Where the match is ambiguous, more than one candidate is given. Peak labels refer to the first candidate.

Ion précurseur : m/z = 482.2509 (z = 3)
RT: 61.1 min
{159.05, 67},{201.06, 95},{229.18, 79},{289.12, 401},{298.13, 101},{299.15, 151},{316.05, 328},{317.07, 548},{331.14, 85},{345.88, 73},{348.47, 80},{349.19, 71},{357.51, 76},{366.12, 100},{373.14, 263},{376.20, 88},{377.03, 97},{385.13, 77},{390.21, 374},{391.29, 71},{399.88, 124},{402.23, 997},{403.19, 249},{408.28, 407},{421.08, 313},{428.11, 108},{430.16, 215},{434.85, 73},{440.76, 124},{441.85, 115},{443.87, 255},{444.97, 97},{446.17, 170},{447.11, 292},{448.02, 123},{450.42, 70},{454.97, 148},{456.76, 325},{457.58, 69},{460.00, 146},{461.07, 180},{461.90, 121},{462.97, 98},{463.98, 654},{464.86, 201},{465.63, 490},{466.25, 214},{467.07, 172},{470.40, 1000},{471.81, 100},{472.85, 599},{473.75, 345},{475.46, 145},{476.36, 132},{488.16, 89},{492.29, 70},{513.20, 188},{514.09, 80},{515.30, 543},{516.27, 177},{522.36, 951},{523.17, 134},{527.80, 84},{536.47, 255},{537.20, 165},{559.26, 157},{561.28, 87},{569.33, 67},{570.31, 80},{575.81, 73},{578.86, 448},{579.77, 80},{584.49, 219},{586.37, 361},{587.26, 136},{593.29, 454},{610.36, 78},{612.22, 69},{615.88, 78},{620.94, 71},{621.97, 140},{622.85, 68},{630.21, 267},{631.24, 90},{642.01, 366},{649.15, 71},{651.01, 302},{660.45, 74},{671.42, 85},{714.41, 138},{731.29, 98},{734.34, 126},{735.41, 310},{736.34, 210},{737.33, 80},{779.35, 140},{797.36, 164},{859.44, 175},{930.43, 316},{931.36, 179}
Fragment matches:
289.12 y2
316.05 b7²⁺
366.12 b8²⁺
373.14 b4
385.13 y3-NH3
402.23 y3
403.19 y3+i
408.28 y7²⁺
430.16 b9²⁺
434.85 y8-H2O²⁺
443.87 y8²⁺
456.76 b10-H2O²⁺
465.63 b10²⁺
488.16 b5
515.30 y4
516.27 y4+i
522.36 b11²⁺
559.26 b6
569.33 y5-NH3
578.86 b12²⁺
586.37 y5
587.26 y5+i
593.29 y11²⁺
612.22 b7-H2O
630.21 b7
631.24 b7+i
651.01 y12²⁺
714.41 y6
731.29 b8
859.44 b9
930.43 b10
931.36 b10+i
First choice: GSDLDAATQALLNR
Match confidence: 99%
Modified residues: none; Molecular formula: C59H101N19O23; Calculated monoisotopic mass: 1443.7318 Da; Error: -0.6 ppm; Bond coverage: 11 of 13; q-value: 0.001; Peptide ends: one end was not made by the enzyme

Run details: For digestion, trypsin was used. Ion dissociation was performed by CID. Expect fragment mass errors of up to 0.5 m/z.